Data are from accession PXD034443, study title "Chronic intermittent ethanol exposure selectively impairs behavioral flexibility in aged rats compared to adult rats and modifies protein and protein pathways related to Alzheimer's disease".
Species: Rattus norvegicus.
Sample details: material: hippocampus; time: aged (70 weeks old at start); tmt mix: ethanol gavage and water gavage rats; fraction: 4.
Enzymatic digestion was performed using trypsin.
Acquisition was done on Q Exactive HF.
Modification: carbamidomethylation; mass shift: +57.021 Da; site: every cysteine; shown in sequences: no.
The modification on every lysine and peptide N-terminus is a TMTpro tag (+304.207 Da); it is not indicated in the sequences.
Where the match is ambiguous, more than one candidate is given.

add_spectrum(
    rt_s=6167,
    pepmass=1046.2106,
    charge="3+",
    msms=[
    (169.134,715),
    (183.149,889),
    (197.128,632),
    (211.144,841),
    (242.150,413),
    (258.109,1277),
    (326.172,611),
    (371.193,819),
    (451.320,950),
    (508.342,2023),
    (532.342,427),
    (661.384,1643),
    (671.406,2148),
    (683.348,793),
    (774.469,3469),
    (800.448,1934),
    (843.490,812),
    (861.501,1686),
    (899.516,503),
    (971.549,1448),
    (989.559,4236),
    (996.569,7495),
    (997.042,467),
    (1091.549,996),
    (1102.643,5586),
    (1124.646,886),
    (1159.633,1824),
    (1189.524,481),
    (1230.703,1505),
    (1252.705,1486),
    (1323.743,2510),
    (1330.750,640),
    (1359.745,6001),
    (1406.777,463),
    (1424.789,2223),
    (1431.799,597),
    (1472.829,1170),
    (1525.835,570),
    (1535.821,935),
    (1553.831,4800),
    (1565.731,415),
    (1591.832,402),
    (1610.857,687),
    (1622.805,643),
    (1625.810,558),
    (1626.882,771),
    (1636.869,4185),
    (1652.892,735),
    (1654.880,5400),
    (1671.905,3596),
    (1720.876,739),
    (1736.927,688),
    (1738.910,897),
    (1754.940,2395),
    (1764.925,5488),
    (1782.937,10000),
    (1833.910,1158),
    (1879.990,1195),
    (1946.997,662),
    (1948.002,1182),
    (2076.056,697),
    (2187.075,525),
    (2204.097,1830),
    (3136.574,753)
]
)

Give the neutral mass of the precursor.
First m/z − 1.00728, then × 3: 3135.610 Da.

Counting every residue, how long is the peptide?
Residues: 21.

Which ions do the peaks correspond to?
996.569 is y6, 1359.745 is b9, 1102.643 is b7, 989.559 is b6, 774.469 is b4, 671.406 is y3, 508.342 is y2, 800.448 is y4, 1159.633 is y7, 861.501 is b5, 661.384 is b3, 1230.703 is b8, 971.549 is b6-H2O, 1472.829 is b10, 451.320 is y1, 371.193 is internal IQE, 843.490 is b5-H2O, 326.172 is internal PVE, 899.516 is y5, 532.342 is b2, 1565.731 is y10

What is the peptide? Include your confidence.
* NLELSQIQEIVDCMYPVEYGK | very strong, 99%

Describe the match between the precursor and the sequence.
Computed m/z 1046.2112, giving -0.6 ppm error.

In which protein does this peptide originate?
cGMP-dependent protein kinase (Prkg1, A0A8I6A9E8), residues 121 to 141 (not unique: other genes encoding it, 2).

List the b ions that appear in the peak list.
b2, b3, b4, b5, b6, b7, b8, b9 and b10.